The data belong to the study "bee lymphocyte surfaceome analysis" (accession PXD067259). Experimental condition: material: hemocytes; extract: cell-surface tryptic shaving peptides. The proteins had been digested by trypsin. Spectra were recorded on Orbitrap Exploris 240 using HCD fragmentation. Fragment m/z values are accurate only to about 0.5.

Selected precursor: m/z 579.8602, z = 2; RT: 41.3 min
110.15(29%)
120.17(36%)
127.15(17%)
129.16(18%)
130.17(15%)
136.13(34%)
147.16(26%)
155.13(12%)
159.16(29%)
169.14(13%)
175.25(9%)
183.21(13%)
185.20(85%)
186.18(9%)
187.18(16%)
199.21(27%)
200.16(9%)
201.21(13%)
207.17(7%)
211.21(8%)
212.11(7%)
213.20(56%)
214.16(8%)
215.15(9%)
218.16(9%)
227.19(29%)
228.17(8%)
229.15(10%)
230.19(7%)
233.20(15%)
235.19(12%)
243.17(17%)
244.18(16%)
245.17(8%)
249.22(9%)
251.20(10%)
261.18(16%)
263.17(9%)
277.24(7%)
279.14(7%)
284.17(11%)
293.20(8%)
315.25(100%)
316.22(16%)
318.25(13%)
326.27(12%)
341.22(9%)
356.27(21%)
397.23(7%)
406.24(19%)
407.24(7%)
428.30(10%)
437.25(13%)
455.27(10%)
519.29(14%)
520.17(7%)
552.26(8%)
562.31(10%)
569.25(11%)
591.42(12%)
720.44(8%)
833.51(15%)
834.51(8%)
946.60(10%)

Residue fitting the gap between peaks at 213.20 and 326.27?
Between the peaks lies a gap of 113.07, matching leucine or isoleucine (L/I), for which the residue mass is 113.08.

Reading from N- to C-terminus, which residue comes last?
The residue is lysine (K).

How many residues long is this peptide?
Its length is 10 residues.

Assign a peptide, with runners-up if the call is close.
{"IVILEYIPAK": "near certain, 99%"}

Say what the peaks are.
129.16	y1-H2O
136.13	Y immonium
147.16	y1
185.20	a2
201.21	y2-NH3
213.20	b2
218.16	y2
315.25	y3
326.27	b3
428.30	y4
591.42	y5
720.44	y6
833.51	y7
834.51	y7+i
946.60	y8